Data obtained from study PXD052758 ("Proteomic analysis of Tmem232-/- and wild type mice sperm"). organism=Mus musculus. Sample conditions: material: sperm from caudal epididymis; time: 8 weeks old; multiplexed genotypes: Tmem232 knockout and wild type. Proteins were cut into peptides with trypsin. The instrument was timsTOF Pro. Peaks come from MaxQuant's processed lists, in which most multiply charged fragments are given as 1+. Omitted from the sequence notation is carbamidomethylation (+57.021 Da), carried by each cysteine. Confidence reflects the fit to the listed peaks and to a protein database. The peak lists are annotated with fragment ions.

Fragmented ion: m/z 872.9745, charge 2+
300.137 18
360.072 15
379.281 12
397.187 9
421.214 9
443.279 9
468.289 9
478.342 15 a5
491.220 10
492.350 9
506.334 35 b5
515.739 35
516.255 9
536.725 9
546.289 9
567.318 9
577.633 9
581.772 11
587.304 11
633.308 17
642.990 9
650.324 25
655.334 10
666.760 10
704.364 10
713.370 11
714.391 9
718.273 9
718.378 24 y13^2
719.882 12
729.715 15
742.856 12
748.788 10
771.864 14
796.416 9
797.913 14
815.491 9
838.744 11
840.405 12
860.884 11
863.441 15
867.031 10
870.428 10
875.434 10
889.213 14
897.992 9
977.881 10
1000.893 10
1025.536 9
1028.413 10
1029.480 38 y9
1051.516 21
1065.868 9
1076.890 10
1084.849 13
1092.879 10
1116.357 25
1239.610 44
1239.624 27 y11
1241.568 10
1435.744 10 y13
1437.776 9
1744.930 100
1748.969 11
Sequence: VPIPVPLPMFSFTGSR
ID confidence: 60%
Other candidates: another sequence or form (40%)